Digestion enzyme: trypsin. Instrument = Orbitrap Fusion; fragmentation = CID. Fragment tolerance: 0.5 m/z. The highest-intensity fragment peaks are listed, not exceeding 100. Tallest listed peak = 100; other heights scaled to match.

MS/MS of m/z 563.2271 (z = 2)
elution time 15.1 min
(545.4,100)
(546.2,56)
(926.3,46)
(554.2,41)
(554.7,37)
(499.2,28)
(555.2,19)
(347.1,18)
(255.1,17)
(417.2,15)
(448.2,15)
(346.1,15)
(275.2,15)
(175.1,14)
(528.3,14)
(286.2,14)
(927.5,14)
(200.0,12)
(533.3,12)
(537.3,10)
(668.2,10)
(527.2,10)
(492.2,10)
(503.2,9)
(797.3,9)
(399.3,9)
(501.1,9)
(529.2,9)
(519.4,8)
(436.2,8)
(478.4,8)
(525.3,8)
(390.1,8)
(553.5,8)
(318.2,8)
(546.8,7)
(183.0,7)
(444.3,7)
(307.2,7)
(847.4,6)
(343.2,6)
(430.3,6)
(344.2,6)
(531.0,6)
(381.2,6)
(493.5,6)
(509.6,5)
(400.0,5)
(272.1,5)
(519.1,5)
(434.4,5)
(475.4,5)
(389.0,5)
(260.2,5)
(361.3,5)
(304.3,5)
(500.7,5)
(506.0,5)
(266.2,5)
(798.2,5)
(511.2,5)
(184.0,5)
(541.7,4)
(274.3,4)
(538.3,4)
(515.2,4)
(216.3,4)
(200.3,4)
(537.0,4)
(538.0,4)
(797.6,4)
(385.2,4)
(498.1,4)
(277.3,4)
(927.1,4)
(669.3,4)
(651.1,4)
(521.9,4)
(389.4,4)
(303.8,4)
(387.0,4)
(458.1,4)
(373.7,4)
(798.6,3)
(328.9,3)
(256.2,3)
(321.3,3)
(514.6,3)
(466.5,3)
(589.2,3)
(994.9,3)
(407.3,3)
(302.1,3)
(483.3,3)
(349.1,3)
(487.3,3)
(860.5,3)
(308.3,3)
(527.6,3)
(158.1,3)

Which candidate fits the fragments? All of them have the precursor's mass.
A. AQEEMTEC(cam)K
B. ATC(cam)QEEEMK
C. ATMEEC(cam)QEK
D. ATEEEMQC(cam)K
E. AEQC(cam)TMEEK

Choice A (AQEEMTEC(cam)K). The b and y ion matches total 12 for A, 2 for B, 3 for C, 3 for D and 4 for E.

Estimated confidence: 0.99
Ion assignments: 307.2 -> y2, 436.2 -> y3, 537.3 -> y4, 668.2 -> y5, 797.3 -> y6, 399.3 -> y6(2+), 926.3 -> y7, 200.0 -> b2, 458.1 -> b4, 589.2 -> b5, 183.0 -> b2-NH3, 554.2 -> prec-H2O(2+), 669.3 -> y5 isotope